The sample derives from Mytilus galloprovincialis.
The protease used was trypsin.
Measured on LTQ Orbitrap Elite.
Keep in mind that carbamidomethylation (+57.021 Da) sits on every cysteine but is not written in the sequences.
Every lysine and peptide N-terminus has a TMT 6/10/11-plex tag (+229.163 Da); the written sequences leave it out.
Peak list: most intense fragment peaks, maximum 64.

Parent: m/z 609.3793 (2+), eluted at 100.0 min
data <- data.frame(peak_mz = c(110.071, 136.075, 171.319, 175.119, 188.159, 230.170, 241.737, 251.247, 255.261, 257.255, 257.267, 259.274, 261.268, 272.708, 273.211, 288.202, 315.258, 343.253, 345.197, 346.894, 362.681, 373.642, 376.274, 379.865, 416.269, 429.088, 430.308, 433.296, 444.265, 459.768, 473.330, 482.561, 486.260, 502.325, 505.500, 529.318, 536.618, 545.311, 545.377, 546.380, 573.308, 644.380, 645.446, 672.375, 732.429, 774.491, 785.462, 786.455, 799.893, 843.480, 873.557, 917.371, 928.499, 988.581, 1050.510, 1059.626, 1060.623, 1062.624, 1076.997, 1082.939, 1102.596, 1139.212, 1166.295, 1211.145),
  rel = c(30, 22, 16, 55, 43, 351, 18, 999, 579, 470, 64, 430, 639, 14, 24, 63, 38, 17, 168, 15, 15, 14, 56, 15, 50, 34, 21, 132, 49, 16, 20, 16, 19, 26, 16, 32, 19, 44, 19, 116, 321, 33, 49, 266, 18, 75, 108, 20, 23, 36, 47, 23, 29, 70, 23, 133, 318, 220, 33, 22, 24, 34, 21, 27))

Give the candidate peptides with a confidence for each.
DVEVIGK (0.99)

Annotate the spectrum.
whole tag	230.170
b1	345.197
y1	376.274
a2	416.269
y2	433.296
b2	444.265
a3	545.311
y3	546.380
b3	573.308
a4	644.380
y4	645.446
b4	672.375
y5	774.491
b5	785.462
y6	873.557

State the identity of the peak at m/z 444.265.
Ion: b2. m/z: 444.265. Corresponds to the first 2 residues (DV), charge 1+.

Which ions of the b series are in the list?
b1, b2, b3, b4 and b5.